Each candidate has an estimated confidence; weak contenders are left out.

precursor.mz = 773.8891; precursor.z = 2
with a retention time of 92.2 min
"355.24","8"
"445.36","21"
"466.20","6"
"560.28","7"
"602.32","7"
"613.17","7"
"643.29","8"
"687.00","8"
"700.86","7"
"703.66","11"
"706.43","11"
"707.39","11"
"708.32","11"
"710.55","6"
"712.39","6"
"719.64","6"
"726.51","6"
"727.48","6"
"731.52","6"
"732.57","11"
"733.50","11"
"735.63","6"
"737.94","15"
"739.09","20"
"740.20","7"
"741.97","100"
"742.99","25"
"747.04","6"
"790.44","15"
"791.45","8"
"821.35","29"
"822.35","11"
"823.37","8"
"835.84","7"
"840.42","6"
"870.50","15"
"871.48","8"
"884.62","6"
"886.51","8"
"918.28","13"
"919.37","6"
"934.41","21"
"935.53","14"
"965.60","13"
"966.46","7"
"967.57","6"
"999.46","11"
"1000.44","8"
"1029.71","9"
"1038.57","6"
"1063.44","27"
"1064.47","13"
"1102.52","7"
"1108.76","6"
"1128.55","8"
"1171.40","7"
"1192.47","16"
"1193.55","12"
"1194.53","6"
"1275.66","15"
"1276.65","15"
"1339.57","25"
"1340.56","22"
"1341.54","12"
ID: AK[Label:13C(6)15N(2)]FEELNM[Oxidation]DLFR[Label:13C(6)15N(4)] (prob. 99%)
Chemical formula: C56[13C]12H105N11[15N]6O21S
Calculated monoisotopic mass: 1545.7616 Da
Explained intensity: 32%
Bonds covered: 8 of 11
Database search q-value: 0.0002
Taxon: Homo sapiens
Observed mass: 1545.764 Da
Peak labels:
- b3, 355.24
- y3, 445.36
- b4-H2O, 466.20
- y4, 560.28
- b5, 613.17
- b6-H2O, 708.32
- y6, 821.35
- b7, 840.42
- y7, 934.41
- y7 iso1, 935.53
- y8, 1063.44
- y8 iso1, 1064.47
- b9, 1102.52
- y9, 1192.47
- y9 iso1, 1193.55
- y10, 1339.57
- y10 iso1, 1340.56

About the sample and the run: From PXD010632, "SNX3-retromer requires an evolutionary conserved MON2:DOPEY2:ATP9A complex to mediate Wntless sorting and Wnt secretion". The sample material stems from Homo sapiens. Conditions of this sample: strain: RPE-1; material: cell lysate; extract: GFP nanotrap immunoprecipitation; silac channels: GFP (light), GFP-SNX3 (medium), GFP-SNX12 (heavy). Enzymatic digestion was performed using trypsin. The instrument was LTQ Orbitrap Velos, and the fragmentation method was CID. Fragment m/z values are accurate only to about 0.5.